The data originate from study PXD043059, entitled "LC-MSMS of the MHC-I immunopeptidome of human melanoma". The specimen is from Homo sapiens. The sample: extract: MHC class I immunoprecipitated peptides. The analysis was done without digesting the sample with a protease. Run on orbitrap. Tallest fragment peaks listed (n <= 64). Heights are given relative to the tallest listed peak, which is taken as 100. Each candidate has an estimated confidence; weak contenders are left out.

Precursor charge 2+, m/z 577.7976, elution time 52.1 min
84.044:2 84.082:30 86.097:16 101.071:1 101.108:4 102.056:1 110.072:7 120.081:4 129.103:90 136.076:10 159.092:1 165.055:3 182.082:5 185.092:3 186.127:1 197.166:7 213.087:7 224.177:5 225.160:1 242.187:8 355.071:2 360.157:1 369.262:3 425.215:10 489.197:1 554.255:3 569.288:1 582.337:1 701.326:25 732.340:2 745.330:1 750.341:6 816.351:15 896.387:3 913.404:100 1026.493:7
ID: KLPDFESRY
Probability: 99%
Formula: C53H79N13O16
Calculated mass: 1153.5768 Da
Precursor error: +3.4 ppm
Cleavages seen: 7 of 8
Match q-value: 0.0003
From protein: Desmoglein-2 (DSG2, Q14126)
Organism: Homo sapiens
Observed mass: 1153.581 Da
Stretches of unproven order: S7-R8
Matched peaks: 182.082 y1, 425.215 y3, 554.255 y4, 701.326 y5, 816.351 y6, 913.404 y7, 1026.493 y8, 242.187 b2, 896.387 y7-NH3, 224.177 b2-H2O, 225.160 b2-NH3, 101.108 a1, 569.288 parent-NH3^2, 185.092 int PD-CO, 213.087 int PD, 360.157 int PDF, 489.197 int PDFE, 84.044 immonium E-H2O, 84.082 immonium K-NH3, 86.097 immonium L/I, 102.056 immonium E, 120.081 immonium F, 136.076 immonium Y